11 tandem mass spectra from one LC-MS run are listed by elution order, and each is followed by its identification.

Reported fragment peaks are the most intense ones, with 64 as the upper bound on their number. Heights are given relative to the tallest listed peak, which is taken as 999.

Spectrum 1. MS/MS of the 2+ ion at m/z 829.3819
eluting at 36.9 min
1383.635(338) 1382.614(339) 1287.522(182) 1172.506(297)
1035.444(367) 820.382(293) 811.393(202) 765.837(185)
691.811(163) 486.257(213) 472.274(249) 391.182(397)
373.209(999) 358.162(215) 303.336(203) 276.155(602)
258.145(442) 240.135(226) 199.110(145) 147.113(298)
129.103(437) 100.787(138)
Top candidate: KELDHDTADEIDEK, probability 0.99
Cleavages seen: 7 of 13
Order taken from the database: K1-E2, D6-I11
Marked peaks:
129.103 y1-H2O
147.113 y1
240.135 b2-H2O
258.145 b2
276.155 y2
358.162 int ELD
391.182 y3
486.257 b4
691.811 b12++
820.382 precursor-H2O++
1035.444 y9
1172.506 y10
1287.522 y11
1382.614 b12

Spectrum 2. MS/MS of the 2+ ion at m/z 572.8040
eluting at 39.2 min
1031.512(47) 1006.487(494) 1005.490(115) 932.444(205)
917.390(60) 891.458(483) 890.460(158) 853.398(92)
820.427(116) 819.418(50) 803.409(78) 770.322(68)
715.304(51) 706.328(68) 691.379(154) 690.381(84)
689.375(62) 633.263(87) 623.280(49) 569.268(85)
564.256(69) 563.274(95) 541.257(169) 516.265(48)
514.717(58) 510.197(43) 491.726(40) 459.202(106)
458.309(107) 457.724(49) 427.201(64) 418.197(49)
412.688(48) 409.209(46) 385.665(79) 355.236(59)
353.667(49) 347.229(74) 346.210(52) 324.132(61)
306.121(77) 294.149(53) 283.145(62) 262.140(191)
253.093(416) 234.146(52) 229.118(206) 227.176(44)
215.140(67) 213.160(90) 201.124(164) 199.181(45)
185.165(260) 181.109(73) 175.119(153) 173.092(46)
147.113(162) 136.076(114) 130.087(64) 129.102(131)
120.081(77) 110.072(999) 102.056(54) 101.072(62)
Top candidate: IVEGGHEIYK, probability 0.99
Cleavages seen: 5 of 9
Order taken from the database: H6-Y9
Marked peaks:
102.056 immonium E
110.072 immonium H
129.102 y1-H2O
130.087 y1-NH3
136.076 immonium Y
147.113 y1
185.165 a2
213.160 b2
306.121 int GHE-H2O
324.132 int GHE
409.209 b8-H2O++
457.724 y8-H2O++
516.265 y9++
689.375 y5
803.409 y7
932.444 y8
1031.512 y9

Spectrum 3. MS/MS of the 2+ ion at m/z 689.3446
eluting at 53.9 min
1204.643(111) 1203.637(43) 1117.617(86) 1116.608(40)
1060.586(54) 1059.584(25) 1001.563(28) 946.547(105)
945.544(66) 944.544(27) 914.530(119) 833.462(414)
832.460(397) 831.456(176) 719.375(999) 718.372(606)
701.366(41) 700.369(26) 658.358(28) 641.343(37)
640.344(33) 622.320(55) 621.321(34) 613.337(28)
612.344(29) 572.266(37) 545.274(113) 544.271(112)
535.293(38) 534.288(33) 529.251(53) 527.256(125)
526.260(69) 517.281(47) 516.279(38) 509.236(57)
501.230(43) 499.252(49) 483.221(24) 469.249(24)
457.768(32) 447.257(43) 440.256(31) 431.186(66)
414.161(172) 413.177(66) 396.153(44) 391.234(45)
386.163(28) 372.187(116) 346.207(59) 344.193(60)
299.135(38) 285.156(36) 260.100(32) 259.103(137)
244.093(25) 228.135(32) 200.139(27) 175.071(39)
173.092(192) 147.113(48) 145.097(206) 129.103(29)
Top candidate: SSSDSPTATANLVK, probability 0.90
Cleavages seen: 4 of 13
Order taken from the database: S3-D4, P6-V13
Marked peaks:
129.103 y1-H2O
147.113 y1
175.071 b2
244.093 b3-H2O
457.768 y9++
914.530 y9
1001.563 y10

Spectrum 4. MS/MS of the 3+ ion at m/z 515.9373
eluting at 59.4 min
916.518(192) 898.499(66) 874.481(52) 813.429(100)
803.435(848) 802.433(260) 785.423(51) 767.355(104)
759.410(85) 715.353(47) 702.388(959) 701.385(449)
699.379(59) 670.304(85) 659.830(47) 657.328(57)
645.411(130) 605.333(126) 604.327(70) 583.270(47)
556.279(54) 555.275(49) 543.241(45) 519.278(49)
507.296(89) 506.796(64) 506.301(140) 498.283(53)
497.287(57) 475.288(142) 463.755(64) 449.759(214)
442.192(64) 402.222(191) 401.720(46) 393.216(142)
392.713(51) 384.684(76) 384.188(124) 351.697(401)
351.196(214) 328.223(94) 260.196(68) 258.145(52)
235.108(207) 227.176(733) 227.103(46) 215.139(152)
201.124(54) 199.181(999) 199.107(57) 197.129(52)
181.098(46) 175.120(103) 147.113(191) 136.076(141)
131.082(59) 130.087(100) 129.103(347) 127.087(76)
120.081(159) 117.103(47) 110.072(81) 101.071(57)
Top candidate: VQGNC[+57.0215]IEILKDEK, probability 0.90
Cleavages seen: 4 of 12
Order taken from the database: V1-Q2, G3-I6, E7-L9, K10-E12
Marked peaks:
101.071 immonium Q
129.103 y1-H2O
130.087 y1-NH3
147.113 y1
258.145 y2-H2O
519.278 y4
659.830 y11++
715.353 y12-NH3++
874.481 y7

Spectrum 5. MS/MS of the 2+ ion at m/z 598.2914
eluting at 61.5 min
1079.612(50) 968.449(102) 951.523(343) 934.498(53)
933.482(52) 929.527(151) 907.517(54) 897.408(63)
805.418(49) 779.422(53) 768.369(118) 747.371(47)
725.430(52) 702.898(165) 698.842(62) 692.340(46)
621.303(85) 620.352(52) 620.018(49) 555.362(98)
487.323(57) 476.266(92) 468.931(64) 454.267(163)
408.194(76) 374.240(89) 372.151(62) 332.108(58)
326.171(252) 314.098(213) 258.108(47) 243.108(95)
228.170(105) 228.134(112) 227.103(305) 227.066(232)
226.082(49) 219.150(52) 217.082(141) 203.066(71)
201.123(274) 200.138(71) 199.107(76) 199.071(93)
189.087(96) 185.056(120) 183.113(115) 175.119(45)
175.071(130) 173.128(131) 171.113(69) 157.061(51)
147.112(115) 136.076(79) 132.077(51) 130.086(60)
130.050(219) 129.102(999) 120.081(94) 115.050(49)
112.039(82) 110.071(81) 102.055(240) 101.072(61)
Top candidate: GAVAEFGGVTC[+57.0215]K, probability 0.90
Cleavages seen: 6 of 11
Order taken from the database: G1-V3, G7-V9, T10-C11
Marked peaks:
101.072 a2
102.055 immonium E
120.081 immonium F
129.102 y1-H2O
130.086 y1-NH3
147.112 y1
200.138 a3
228.134 b3
408.194 y3
621.303 y6
768.369 y7
897.408 y8
968.449 y9

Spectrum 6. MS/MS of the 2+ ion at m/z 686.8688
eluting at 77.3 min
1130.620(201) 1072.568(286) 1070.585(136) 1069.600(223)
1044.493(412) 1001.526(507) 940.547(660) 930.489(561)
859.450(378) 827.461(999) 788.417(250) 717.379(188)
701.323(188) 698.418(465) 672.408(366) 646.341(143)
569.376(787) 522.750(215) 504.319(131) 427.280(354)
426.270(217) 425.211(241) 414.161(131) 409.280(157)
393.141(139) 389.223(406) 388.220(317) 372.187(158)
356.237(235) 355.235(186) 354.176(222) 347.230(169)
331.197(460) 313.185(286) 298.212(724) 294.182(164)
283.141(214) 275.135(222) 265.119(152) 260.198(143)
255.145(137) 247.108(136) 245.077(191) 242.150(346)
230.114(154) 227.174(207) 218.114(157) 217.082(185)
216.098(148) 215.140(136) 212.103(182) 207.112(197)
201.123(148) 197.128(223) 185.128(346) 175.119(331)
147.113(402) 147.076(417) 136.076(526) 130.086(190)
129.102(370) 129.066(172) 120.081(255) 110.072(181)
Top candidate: AYESHLPAPLFK, probability 0.90
Cleavages seen: 4 of 11
Order taken from the database: A1-L6, P7-A8, P9-L10
Marked peaks:
110.072 immonium H
120.081 immonium F
129.102 y1-H2O
130.086 y1-NH3
136.076 immonium Y
147.113 y1
207.112 a2
294.182 y2
504.319 y4
672.408 y6
701.323 b6

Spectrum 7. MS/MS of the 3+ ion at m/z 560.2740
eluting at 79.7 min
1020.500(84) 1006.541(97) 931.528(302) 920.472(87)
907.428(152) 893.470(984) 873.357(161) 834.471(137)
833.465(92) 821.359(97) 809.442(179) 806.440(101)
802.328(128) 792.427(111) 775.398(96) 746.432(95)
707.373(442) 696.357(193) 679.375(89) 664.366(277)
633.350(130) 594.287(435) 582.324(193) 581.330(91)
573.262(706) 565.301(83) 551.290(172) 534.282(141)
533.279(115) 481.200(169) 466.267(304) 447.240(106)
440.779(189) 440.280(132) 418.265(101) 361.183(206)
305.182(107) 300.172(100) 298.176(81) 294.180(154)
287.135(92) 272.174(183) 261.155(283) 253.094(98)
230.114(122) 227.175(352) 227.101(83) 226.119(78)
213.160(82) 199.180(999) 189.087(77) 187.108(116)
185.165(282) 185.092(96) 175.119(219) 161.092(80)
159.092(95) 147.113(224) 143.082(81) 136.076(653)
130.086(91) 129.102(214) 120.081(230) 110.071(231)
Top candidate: HDIDLLVANDPDADR, probability 0.99
Cleavages seen: 9 of 14
Order taken from the database: H1-D2, I3-D4, N9-D10, P11-D12, A13-D14
Marked peaks:
110.071 immonium H
175.119 y1
253.094 b2
287.135 y5++
361.183 y3
481.200 b4
573.262 y5
594.287 b5
679.375 a6
707.373 b6
802.328 y7
806.440 b7

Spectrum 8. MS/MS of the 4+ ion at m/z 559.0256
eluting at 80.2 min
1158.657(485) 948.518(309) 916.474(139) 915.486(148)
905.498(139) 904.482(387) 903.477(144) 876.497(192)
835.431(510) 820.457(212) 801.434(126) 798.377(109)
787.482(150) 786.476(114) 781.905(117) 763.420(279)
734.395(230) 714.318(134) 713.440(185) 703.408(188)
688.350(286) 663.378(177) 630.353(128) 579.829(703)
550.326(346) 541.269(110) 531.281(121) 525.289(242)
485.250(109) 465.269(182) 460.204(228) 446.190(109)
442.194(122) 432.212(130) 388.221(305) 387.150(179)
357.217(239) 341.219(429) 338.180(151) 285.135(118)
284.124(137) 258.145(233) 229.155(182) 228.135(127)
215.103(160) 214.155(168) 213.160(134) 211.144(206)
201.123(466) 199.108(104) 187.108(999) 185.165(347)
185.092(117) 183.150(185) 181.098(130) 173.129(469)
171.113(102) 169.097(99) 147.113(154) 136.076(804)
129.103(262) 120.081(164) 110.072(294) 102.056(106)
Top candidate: DVEGLNHVYYQNLYHNVR, probability 0.90
Cleavages seen: 5 of 17
Order taken from the database: D1-V2, E3-Q11, H15-R18
Marked peaks:
102.056 immonium E
110.072 immonium H
136.076 immonium Y
187.108 a2
215.103 b2
525.289 y4
688.350 y5
801.434 y6
915.486 y7

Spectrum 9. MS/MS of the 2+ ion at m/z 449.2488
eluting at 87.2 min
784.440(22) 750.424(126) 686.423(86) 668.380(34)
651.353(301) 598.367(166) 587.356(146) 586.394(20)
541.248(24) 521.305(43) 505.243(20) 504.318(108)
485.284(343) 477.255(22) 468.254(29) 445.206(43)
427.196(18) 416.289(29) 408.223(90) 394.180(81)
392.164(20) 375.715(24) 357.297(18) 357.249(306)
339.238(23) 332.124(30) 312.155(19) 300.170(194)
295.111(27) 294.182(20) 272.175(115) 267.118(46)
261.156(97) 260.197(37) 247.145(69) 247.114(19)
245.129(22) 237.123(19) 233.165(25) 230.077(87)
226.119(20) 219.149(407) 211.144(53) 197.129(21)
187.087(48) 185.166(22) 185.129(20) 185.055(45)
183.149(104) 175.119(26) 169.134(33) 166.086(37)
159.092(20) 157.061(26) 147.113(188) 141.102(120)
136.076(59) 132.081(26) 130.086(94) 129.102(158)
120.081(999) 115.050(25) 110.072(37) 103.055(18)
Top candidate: FVM[+15.9949]FPIK, probability 0.99
Cleavages seen: 6 of 6
Order taken from the database: none
Marked peaks:
120.081 immonium F
129.102 y1-H2O
130.086 y1-NH3
147.113 y1
183.149 int PI-CO
211.144 int PI
219.149 a2
245.129 int FP
247.145 b2
260.197 y2
267.118 int M[+15.9949]F-CO
295.111 int M[+15.9949]F
339.238 y3-H2O
357.249 y3
375.715 y6++
392.164 int M[+15.9949]FP
394.180 b3
504.318 y4
541.248 b4
587.356 y5-CH4SO
651.353 y5
686.423 y6-CH4SO
750.424 y6

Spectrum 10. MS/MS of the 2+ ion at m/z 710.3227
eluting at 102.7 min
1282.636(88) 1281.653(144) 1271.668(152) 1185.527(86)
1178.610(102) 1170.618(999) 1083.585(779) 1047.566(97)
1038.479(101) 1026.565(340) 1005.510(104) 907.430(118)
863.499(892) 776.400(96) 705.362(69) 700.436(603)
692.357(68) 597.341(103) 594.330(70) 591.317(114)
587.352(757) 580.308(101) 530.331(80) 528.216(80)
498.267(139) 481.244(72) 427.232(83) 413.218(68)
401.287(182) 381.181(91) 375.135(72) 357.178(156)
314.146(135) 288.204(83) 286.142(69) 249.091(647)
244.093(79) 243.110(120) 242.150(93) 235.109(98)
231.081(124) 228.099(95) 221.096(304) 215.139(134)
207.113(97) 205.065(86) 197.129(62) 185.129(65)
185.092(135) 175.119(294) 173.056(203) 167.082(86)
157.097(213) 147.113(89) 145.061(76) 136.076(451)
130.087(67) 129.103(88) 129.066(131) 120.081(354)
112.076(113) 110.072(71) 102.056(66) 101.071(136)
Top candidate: AYFMDNFDLQR, probability 0.90
Cleavages seen: 4 of 10
Order taken from the database: A1-Y2, D5-Q10
Marked peaks:
101.071 immonium Q
120.081 immonium F
136.076 immonium Y
175.119 y1
207.113 a2
235.109 b2
907.430 y7
1038.479 y8
1185.527 y9

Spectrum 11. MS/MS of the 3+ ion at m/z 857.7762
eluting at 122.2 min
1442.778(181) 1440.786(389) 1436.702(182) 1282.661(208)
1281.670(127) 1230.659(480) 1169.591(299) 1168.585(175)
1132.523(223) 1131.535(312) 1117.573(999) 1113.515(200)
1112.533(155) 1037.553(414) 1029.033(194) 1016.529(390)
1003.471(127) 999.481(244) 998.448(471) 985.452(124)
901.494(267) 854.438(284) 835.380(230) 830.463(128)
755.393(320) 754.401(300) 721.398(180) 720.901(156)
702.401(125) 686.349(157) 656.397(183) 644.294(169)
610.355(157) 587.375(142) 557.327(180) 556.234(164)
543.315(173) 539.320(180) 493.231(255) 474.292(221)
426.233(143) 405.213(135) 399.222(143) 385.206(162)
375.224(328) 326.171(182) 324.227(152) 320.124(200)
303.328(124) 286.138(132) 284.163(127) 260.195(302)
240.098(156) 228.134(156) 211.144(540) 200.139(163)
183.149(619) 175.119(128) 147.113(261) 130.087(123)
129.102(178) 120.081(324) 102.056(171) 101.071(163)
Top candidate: QVGSNSLSTEQPLITDAQDLVDLK, probability 0.99
Cleavages seen: 15 of 23
Order taken from the database: Q1-V2, G3-L7, S8-E10, P12-L13
Marked peaks:
101.071 a1
102.056 immonium E
129.102 y1-H2O
130.087 y1-NH3
147.113 y1
183.149 int PL-CO
200.139 a2
211.144 int PL
228.134 b2
260.195 y2
324.227 int PLI
375.224 y3
474.292 y4
556.234 b6-NH3
587.375 y5
686.349 b7
702.401 y6
720.901 y13++
721.398 y13++ M+1
830.463 y7
901.494 y8
985.452 b10-H2O
1003.471 b10
1016.529 y9
1113.515 b11-H2O
1117.573 y10
1131.535 b11
1230.659 y11
1440.786 y13

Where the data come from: Proteins were cut into peptides with trypsin. Fragmentation mode: HCD.